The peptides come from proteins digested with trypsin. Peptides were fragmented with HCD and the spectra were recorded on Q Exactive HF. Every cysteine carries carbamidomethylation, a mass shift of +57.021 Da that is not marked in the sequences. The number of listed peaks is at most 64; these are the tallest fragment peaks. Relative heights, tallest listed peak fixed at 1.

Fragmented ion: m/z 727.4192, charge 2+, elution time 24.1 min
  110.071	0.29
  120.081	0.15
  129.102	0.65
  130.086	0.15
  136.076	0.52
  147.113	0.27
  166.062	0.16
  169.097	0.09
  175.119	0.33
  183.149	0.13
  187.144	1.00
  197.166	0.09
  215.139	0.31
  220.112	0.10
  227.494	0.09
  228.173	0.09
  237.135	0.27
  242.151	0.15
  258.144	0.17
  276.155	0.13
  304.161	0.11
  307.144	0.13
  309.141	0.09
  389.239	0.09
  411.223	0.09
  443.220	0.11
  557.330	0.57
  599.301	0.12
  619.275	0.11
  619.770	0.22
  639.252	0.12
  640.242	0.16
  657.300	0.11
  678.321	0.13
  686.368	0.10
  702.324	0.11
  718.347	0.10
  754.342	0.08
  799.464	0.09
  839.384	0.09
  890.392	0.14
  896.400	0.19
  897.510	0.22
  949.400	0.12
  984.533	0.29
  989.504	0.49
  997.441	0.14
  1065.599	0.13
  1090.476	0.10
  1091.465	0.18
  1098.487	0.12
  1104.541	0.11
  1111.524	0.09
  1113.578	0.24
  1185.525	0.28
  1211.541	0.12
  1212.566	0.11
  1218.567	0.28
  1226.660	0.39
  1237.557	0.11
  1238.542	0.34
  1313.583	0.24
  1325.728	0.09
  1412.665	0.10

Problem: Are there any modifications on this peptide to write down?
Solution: None.

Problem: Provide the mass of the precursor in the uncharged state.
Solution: Neutral mass: 1452.824 Da; formula: (m/z − 1.00728) × 2.

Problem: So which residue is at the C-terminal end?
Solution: It is lysine (K).

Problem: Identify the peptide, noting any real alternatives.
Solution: KVIEGQLEPALEK (confidence 0.99)

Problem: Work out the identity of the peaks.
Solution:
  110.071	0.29 [unknown]
  120.081	0.15 [unknown]
  129.102	0.65 [y1-H2O]
  130.086	0.15 [y1-NH3]
  136.076	0.52 [unknown]
  147.113	0.27 [y1]
  166.062	0.16 [unknown]
  169.097	0.09 [unknown]
  175.119	0.33 [unknown]
  183.149	0.13 [unknown]
  187.144	1.00 [unknown]
  197.166	0.09 [unknown]
  215.139	0.31 [unknown]
  220.112	0.10 [unknown]
  227.494	0.09 [unknown]
  228.173	0.09 [b2]
  237.135	0.27 [unknown]
  242.151	0.15 [unknown]
  258.144	0.17 [y2-H2O]
  276.155	0.13 [y2]
  304.161	0.11 [unknown]
  307.144	0.13 [unknown]
  309.141	0.09 [unknown]
  389.239	0.09 [y3]
  411.223	0.09 [internal-LEPA]
  443.220	0.11 [unknown]
  557.330	0.57 [y5]
  599.301	0.12 [unknown]
  619.275	0.11 [unknown]
  619.770	0.22 [unknown]
  639.252	0.12 [unknown]
  640.242	0.16 [unknown]
  657.300	0.11 [unknown]
  678.321	0.13 [unknown]
  686.368	0.10 [y6]
  702.324	0.11 [unknown]
  718.347	0.10 [unknown]
  754.342	0.08 [unknown]
  799.464	0.09 [y7]
  839.384	0.09 [unknown]
  890.392	0.14 [unknown]
  896.400	0.19 [unknown]
  897.510	0.22 [b8]
  949.400	0.12 [unknown]
  984.533	0.29 [y9]
  989.504	0.49 [unknown]
  997.441	0.14 [unknown]
  1065.599	0.13 [b10]
  1090.476	0.10 [unknown]
  1091.465	0.18 [unknown]
  1098.487	0.12 [unknown]
  1104.541	0.11 [unknown]
  1111.524	0.09 [unknown]
  1113.578	0.24 [y10]
  1185.525	0.28 [unknown]
  1211.541	0.12 [unknown]
  1212.566	0.11 [unknown]
  1218.567	0.28 [unknown]
  1226.660	0.39 [y11]
  1237.557	0.11 [unknown]
  1238.542	0.34 [unknown]
  1313.583	0.24 [unknown]
  1325.728	0.09 [y12]
  1412.665	0.10 [unknown]
Another precursor seems to contribute: YGDGEFTVQSTTGHCVHMR, charge 3, m/z 727.98; its peaks: y1 at 175.119; y3 at 443.220; y7 at 896.400; y8 at 997.441; y9 at 1098.487; y10 at 1185.525; y11 at 1313.583